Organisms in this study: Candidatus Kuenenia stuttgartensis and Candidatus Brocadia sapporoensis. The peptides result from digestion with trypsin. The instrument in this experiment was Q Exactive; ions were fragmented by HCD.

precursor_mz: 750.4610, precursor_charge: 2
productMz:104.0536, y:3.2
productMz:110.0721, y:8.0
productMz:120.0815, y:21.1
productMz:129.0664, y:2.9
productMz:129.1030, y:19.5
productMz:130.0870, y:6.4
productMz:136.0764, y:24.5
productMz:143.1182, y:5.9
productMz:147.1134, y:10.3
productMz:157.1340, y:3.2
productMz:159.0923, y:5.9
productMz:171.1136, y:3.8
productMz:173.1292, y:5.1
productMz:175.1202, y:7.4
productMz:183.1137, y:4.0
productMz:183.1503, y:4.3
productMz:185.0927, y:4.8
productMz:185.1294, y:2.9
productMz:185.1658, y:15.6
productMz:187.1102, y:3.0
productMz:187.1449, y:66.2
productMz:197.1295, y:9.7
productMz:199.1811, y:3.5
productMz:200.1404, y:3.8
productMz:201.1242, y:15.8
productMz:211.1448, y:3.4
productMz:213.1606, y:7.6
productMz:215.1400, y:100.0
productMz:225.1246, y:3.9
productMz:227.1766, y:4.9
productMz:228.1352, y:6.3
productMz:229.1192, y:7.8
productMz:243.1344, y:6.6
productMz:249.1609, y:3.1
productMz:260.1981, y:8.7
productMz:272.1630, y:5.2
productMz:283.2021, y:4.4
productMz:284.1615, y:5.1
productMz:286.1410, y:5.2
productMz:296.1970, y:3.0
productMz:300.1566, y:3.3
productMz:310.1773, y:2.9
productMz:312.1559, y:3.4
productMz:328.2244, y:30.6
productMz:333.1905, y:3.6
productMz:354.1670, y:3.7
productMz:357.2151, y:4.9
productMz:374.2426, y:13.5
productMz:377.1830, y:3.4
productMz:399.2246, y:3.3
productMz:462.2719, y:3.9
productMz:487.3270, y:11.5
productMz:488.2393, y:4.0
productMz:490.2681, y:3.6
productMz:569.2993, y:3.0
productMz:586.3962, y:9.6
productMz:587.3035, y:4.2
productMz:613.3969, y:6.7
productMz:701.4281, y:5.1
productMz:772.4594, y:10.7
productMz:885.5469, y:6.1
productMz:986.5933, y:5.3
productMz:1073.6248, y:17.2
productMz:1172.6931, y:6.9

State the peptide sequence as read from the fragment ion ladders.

In neutral form, the 2+ precursor at m/z 750.4610 has a mass of 1498.907 Da.

y ladder from the C-terminus, baseline water + proton = 19.018:
y1 147.1134: +128.0956 = K
y2 260.1981: +113.0847 = L/I
y3 374.2426: +114.0445 = N
y4 487.3270: +113.0844 = L/I
y5 586.3962: +99.0692 = V
y6 701.4281: +115.0319 = D
y7 772.4594: +71.0313 = A
y8 885.5469: +113.0875 = L/I
y9 986.5933: +101.0464 = T
y10 1073.6248: +87.0315 = S
y11 1172.6931: +99.0683 = V
Interval from the last y ion to the full peptide (MH+): 327.22 = a stretch that the mass alone does not identify

b series, read from the N-terminus, starting from a proton (1.007):
b2 215.1400: +214.1327 = a mass that would fit L/I + T
b3 328.2244: +113.0844 = L/I

Putting the steps together: <gap 214.1327>LVSTLADVLNLK. This is not a full sequence. Read L as L or I.

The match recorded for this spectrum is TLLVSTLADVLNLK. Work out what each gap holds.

214.1327: TL, 214.132 by calculation
Peptide mass: 1498.897 Da (calculated).

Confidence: 0.99
Ion assignments:
y1-H2O 129.10
y1-NH3 130.09
y1 147.11
int. LA-CO 157.13
int. LA 185.13
int. LV-CO 185.17
int. VS 187.11
a2 187.14
b2-H2O 197.13
int. LL-CO 199.18
int. LN-CO 200.14
int. LV 213.16
b2 215.14
int. LL 227.18
int. LN 228.14
y2 260.20
int. ADV 286.14
int. LAD 300.16
b3 328.22
y3-NH3 357.22
y3 374.24
int. LADV 399.22
y4 487.33
y5 586.40
y6 701.43
y7 772.46
y8 885.55
y9 986.59
y10 1073.62
y11 1172.69